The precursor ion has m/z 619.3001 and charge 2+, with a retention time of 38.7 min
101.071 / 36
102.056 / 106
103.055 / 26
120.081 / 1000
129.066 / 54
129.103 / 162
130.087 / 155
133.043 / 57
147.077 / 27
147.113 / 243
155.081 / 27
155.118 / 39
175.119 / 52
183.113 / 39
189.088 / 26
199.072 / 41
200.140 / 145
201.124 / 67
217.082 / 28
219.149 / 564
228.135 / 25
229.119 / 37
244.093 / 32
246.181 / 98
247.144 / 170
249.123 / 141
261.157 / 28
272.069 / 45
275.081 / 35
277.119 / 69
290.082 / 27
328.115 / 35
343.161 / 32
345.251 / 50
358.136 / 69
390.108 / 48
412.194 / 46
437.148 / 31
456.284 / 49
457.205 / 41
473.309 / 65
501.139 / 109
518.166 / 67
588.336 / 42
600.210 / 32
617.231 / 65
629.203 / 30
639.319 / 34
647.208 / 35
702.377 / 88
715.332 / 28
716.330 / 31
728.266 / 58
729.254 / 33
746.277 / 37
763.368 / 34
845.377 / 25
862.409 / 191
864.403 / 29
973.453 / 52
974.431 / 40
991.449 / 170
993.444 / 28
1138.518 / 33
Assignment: VFEC[Carbamidomethyl]NDQVVK, high
Theoretical neutral mass: 1236.5809 Da
Matched intensity: 77%
Protein match: Integrin alpha-M (ITGAM, P11215)
Neutral mass: 1236.586 Da
Residues whose order the peaks leave open: none
Fragment assignments: 147.11 -> y1, 246.18 -> y2, 345.25 -> y3, 473.31 -> y4, 588.34 -> y5, 702.38 -> y6, 862.41 -> y7, 991.45 -> y8, 1138.52 -> y9, 247.14 -> b2, 129.10 -> y1-H2O, 130.09 -> y1-NH3, 456.28 -> y4-NH3, 845.38 -> y7-NH3, 974.43 -> y8-NH3, 219.15 -> a2, 200.14 -> int(QV-CO), 228.14 -> int(QV), 244.09 -> int(DQ), 249.12 -> int(FE-CO), 272.07 -> int(EC[Carbamidomethyl]-H2O), 275.08 -> int(C[Carbamidomethyl]N), 277.12 -> int(FE), 290.08 -> int(EC[Carbamidomethyl]), 343.16 -> int(DQV), 358.14 -> int(NDQ), 390.11 -> int(C[Carbamidomethyl]ND), 437.15 -> int(FEC[Carbamidomethyl]), 457.21 -> int(NDQV), 518.17 -> int(C[Carbamidomethyl]NDQ), 101.07 -> Imm-Q, 102.06 -> Imm-E, 120.08 -> Imm-F, 133.04 -> Imm-C(cam)

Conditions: Sample from Homo sapiens. The study characterises protein phosphorylation changes in human primary macrophages infected with influenza A virus (H3N2 Udorn) for 6 hours, compared with uninfected cells. Digested lysates were fractionated by strong cation exchange, and the fractions were phosphopeptide-enriched and analysed by LC-MS/MS. The experiment used HCD for fragmentation.